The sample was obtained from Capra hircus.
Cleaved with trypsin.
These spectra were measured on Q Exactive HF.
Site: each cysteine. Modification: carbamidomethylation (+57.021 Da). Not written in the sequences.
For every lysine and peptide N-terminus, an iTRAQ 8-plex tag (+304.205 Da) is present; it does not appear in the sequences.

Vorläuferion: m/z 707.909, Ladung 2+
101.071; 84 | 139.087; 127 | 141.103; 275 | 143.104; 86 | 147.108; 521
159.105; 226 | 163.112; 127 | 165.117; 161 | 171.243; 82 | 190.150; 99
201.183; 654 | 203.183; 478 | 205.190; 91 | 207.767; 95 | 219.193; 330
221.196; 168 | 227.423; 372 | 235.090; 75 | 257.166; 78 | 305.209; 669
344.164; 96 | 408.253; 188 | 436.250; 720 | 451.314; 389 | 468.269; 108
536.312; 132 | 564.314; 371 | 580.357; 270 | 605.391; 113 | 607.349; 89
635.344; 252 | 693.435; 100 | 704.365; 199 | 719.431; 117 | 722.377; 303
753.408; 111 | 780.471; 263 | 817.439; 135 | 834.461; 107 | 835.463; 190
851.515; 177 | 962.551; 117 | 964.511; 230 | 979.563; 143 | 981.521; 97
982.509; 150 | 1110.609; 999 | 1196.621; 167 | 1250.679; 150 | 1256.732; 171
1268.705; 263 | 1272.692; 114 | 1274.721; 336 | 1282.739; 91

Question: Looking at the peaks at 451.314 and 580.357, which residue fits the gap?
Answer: They sit 129.043 apart, and that matches glutamate (E) (residue mass 129.043).

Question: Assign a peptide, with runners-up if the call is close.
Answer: MQASIEK
Match probability: 99%

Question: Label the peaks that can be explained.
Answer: 451.314: y1; 580.357: y2; 693.435: y3; 780.471: y4; 851.515: y5; 979.563: y6; 436.250: b1; 564.314: b2; 635.344: b3; 722.377: b4; 835.463: b5; 964.511: b6; 962.551: y6-NH3; 704.365: b4-H2O; 817.439: b5-H2O; 408.253: a1; 536.312: a2; 607.349: a3; 101.071: imm(Q); 305.209: tag ion

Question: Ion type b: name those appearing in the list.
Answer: b1, b2, b3, b4, b5 and b6.

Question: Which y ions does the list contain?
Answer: y1, y2, y3, y4, y5 and y6.